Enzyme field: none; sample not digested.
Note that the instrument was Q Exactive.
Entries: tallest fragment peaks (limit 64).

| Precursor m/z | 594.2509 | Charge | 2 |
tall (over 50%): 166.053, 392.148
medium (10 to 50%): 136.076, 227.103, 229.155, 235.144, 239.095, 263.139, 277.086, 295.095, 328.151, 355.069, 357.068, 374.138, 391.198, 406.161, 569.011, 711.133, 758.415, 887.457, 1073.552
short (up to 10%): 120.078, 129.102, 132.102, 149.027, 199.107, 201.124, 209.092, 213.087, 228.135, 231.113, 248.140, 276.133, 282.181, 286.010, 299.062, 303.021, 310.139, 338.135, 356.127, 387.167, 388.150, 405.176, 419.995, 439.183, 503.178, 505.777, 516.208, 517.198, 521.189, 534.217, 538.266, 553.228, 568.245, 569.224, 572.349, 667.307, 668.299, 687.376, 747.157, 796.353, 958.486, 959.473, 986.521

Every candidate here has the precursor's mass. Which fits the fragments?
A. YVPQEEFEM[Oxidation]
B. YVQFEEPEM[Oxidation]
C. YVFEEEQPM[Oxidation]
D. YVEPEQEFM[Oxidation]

Result: B, YVQFEEPEM[Oxidation]. Matched ions (b and y): 3 for A, 9 for B, 3 for C and 2 for D.

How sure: 99%
Peak annotations: 120.078 [imm. F], 136.076 [imm. Y], 166.053 [y1], 199.107 [int EP-CO], 209.092 [int EP-H2O], 227.103 [int EP], 228.135 [int VQ], 235.144 [a2], 248.140 [int QF-CO], 263.139 [b2], 276.133 [int QF], 277.086 [y2-H2O], 295.095 [y2], 328.151 [y3-CH4SO], 374.138 [y3-H2O], 387.167 [int QFE-H2O], 388.150 [int FEE-H2O], 391.198 [b3], 392.148 [y3], 405.176 [int QFE], 406.161 [int FEE], 503.178 [y4-H2O], 521.189 [y4], 534.217 [int QFEE], 538.266 [b4], 667.307 [b5], 796.353 [b6]